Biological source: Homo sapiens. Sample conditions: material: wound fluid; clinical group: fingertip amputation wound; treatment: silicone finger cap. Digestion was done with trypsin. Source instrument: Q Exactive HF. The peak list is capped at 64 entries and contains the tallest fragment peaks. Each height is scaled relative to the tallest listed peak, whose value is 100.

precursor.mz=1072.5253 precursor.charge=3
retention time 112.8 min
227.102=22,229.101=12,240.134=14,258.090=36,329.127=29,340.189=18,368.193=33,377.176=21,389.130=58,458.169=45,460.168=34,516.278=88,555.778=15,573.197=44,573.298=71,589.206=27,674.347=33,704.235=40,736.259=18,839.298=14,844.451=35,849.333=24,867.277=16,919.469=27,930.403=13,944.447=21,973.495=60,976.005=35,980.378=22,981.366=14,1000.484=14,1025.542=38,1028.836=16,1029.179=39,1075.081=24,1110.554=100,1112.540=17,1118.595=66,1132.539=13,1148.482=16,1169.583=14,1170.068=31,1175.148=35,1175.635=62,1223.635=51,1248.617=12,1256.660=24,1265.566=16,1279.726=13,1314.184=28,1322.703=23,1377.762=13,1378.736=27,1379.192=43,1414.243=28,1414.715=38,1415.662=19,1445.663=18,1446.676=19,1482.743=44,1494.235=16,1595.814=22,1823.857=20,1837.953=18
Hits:
1. MPC[+57.0215]AEDYLSVVLNQLC[+57.0215]VLHEK[+42.0106]TPVSDR | 0.90
Theoretical neutral mass: 3214.5461 Da
Matched intensity: 66%
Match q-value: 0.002
Matched peaks:
* 229.101 = b2
* 258.090 = internal-PC[+57.0215]
* 329.127 = internal-PC[+57.0215]A
* 377.176 = y3
* 389.130 = b3
* 458.169 = internal-PC[+57.0215]AE
* 460.168 = b4
* 555.778 = y9(2+)
* 573.197 = internal-PC[+57.0215]AED
* 573.298 = y5
* 589.206 = b5
* 674.347 = y6
* 704.235 = b6
* 736.259 = internal-PC[+57.0215]AEDY
* 844.451 = y7
* 919.469 = y15(2+)
* 973.495 = y8
* 976.005 = y16(2+)
* 980.378 = b8
* 1025.542 = y17(2+)
* 1028.836 = y26(3+)
* 1029.179 = y26(3+) iso1
* 1075.081 = y18(2+)
* 1110.554 = y9
* 1118.595 = y19(2+)
* 1148.482 = b10-H2O
* 1175.148 = y20(2+)
* 1223.635 = y10
* 1256.660 = y21(2+)
* 1265.566 = b11
* 1314.184 = y22(2+)
* 1322.703 = y11
* 1414.243 = y24(2+)
* 1482.743 = y12
* 1494.235 = y25(2+)
* 1595.814 = y13
* 1837.953 = y15